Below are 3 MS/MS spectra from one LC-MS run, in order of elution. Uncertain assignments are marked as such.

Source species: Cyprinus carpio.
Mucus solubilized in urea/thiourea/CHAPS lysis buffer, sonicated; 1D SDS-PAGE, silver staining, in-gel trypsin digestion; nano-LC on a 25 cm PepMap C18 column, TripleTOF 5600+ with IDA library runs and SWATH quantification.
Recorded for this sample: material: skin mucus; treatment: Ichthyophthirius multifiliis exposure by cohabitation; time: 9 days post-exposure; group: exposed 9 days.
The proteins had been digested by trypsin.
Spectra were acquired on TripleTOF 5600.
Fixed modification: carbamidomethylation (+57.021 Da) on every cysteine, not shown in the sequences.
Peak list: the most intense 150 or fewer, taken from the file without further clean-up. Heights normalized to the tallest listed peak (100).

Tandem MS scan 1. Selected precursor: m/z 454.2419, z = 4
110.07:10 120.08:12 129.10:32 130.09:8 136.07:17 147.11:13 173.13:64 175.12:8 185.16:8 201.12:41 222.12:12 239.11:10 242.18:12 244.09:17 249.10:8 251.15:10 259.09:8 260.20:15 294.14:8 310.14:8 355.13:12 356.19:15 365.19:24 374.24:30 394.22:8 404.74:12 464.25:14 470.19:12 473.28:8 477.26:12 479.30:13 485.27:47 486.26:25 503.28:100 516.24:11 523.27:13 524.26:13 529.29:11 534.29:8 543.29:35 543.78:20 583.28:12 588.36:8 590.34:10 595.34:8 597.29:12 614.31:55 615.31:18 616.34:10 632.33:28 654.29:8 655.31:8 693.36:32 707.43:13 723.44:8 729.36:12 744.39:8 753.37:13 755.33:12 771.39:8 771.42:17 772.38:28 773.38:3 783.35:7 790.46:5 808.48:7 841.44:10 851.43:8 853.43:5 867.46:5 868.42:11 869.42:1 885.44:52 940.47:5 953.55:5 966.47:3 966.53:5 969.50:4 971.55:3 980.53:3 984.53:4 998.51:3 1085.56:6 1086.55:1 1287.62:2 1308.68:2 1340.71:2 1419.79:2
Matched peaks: 175.12 -> y1 | 503.28 -> y4 | 632.33 -> y5 | 365.19 -> y6 2+ | 772.38 -> y13 2+ | 1085.56 -> b10 | 543.29 -> b10 2+ | 485.27 -> y4-H2O | 486.26 -> y4-NH3 | 614.31 -> y5-H2O | 615.31 -> y5-NH3 | 356.19 -> y6-H2O 2+ | 940.47 -> y8-NH3 | 583.28 -> b11-NH3 2+
Best match: KAASDVWVEVPENLTR
Probability: 65%
Not ruled out: nothing close

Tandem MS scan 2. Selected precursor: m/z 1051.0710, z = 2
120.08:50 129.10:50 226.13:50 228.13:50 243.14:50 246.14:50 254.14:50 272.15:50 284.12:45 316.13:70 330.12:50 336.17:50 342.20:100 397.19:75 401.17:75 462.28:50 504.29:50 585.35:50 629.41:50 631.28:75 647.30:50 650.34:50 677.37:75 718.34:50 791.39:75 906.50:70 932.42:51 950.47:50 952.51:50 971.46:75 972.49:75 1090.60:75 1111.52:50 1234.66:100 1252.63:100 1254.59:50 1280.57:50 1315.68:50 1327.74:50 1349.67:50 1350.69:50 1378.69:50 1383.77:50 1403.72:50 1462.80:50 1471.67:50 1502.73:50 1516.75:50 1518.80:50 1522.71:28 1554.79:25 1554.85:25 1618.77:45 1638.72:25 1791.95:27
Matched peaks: nothing assigned
Best match: none found

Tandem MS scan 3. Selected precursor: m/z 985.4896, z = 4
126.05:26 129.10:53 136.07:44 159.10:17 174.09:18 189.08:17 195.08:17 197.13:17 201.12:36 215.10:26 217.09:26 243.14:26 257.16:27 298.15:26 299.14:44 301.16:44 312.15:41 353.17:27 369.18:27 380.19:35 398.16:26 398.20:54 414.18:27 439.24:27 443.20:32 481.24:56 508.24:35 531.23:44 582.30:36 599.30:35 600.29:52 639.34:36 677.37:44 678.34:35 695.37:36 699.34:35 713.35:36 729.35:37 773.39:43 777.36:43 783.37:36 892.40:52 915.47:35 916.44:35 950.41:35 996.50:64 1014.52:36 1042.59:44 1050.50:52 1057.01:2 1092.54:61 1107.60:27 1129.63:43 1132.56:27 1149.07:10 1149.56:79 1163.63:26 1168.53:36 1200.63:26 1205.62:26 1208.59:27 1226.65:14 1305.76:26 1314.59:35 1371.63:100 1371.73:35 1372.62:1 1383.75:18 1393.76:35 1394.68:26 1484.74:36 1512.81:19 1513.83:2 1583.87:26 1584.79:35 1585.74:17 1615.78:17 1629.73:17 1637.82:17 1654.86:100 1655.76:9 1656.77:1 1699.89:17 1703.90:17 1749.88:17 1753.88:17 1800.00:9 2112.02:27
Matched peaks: 777.36 -> y7 | 892.40 -> y8 | 1371.63 -> y12 | 1484.74 -> y13 | 1654.86 -> y15 | 1753.88 -> y16 | 2112.02 -> y19 | 398.20 -> b5 | 600.29 -> b7 | 1014.52 -> b11 | 129.10 -> y1-H2O | 201.12 -> y2-NH3 | 531.23 -> y5-H2O | 1149.56 -> y10-H2O | 1637.82 -> y15-NH3 | 380.19 -> b5-H2O | 481.24 -> b6-H2O | 582.30 -> b7-H2O | 695.37 -> b8-H2O | 996.50 -> b11-H2O | 1372.62 -> y12 isotope
Best match: TGPAATTLSDVTQAESLIADNEVAVIGFFKDVESEDAK
Probability: 90%
Not ruled out: nothing close
Share of listed intensity explained: 34%
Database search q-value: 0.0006
Order taken from the database: T1-A5, L8-V11, T12-A19, D20-E22, A24-V25, G27-K30, V32-K38